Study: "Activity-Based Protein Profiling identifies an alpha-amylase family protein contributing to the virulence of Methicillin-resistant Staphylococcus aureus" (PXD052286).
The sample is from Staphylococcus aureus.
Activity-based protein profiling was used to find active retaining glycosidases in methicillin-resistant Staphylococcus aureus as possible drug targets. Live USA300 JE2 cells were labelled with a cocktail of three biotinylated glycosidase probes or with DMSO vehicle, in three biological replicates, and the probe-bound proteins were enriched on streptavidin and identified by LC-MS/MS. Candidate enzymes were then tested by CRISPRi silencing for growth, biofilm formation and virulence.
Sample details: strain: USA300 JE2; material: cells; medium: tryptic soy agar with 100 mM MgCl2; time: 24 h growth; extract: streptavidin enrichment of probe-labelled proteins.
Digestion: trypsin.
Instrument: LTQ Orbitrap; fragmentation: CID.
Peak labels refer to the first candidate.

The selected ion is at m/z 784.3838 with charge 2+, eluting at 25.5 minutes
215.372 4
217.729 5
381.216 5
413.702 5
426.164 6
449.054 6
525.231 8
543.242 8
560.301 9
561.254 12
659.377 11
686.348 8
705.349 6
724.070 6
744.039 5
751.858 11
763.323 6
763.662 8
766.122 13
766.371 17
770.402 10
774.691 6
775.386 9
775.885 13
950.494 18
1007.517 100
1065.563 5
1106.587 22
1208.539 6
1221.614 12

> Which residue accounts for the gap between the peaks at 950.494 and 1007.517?
The residue mass of glycine (G) is 57.021, which matches the gap of 57.023.

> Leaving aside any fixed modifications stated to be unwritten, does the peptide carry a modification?
None to report.

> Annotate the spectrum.
560.301 = y6; 659.377 = y7 +V; 950.494 = y9 +YQ; 1007.517 = y10 +G; 1106.587 = y11 +V; 1221.614 = y12 +D; 705.349 = y14²⁺ +ST; 561.254 = b6; 1208.539 = b12; 770.402 = y8-NH3; 543.242 = b6-H2O; 763.323 = b8-H2O; 775.386 = prec-H2O²⁺; 775.885 = prec-H2O²⁺ iso1

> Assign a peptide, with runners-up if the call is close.
#1 TGSTDVGYQVAEAAAK: 0.99

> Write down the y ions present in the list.
y6, y7, y9, y10, y11, y12 and y14.

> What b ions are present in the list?
b6 and b12.

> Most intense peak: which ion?
For m/z 1007.517, the assignment is y10: the last 10 residues (GYQVAEAAAK), charge 1+.